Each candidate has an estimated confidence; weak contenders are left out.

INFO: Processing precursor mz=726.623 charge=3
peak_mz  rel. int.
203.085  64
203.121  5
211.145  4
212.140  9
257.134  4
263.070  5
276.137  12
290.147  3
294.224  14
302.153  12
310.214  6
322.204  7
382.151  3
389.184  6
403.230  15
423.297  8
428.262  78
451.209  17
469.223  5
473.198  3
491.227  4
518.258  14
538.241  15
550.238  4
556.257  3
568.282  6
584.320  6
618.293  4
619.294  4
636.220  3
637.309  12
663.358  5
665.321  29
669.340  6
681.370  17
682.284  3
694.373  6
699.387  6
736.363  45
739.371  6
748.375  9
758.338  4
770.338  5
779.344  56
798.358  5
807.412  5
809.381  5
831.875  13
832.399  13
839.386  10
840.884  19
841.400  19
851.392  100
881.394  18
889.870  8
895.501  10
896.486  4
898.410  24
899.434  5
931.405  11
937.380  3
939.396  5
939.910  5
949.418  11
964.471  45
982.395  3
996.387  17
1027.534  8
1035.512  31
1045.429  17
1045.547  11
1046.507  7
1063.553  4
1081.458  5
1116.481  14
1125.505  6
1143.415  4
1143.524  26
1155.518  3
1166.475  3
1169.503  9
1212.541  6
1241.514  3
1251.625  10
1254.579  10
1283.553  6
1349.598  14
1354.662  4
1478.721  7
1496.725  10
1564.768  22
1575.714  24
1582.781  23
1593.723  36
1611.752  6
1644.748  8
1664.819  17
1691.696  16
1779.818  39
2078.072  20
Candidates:
#1 AMVSPFHS[+79.9663]PPST[+79.9663]PSS[+79.9663]PGVR: 50%
#2 AMVSPFHS[+79.9663]PPS[+79.9663]TPSS[+79.9663]PGVR: 20%
#3 AMVSPFHS[+79.9663]PPST[+79.9663]PS[+79.9663]SPGVR: 10%
Annotated peaks, taking the likeliest candidate: 428.26 (y4+) | 203.09 (b2+) | 779.34 (y7+) | 1143.52 (y11-H3PO4+) | 681.37 (y7-H3PO4+) | 1691.70 (y15-H3PO4+) | 302.15 (b3+) | 949.42 (y9-H3PO4+) | 839.39 (b8-H3PO4+) | 889.87 (y16-H3PO4++) | 389.18 (b4+) | 584.32 (y6-H3PO4+) | 469.22 (internal SPFH) | 939.40 (y17-H3PO4++) | 682.28 (y6+) | 1241.51 (y11+)

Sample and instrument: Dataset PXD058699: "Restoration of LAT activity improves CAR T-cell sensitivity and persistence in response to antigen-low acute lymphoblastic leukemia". Taxonomy: Homo sapiens. The digesting enzyme was trypsin. Acquisition instrument: Q Exactive HF-X. Charge deconvolution was applied to those fragments whose charge was readable.